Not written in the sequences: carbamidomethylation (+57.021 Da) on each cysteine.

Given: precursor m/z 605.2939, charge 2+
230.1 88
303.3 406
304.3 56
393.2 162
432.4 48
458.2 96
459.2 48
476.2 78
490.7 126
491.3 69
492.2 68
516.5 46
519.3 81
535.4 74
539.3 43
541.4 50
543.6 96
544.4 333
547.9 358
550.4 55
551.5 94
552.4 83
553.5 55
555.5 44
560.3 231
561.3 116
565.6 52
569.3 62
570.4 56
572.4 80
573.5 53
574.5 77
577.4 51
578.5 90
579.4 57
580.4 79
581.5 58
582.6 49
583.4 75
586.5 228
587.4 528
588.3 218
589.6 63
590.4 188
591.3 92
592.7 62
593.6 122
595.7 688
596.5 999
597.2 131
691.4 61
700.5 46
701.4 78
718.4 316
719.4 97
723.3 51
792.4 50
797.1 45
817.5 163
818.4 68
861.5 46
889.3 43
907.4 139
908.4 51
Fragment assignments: 230.1: b2, 303.3: y2, 393.2: b3, 519.3: y4, 547.9: y9++, 572.4: y5-H2O, 590.4: y5, 591.3: y5 13C, 596.5: precursor-H2O++, 691.4: b6, 700.5: y6-H2O, 701.4: y6-NH3, 718.4: y6, 719.4: y6 13C, 792.4: b7, 817.5: y7, 818.4: y7 13C, 889.3: b8-H2O, 907.4: b8, 908.4: b8 13C
Interpretation: DNYVQATDKR
Posterior probability: 99%
Calculated mass: 1208.5786 Da
Matched intensity: 42%
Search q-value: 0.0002

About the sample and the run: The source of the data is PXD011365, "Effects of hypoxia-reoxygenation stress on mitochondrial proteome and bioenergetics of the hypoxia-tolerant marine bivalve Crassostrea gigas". This sample is of Magallana gigas origin. Sample conditions: material: gill mitochondria; extract: phosphoprotein-enriched mitochondrial proteins. Proteins were digested with trypsin. The fragment scans are low resolution (about ±0.5 m/z).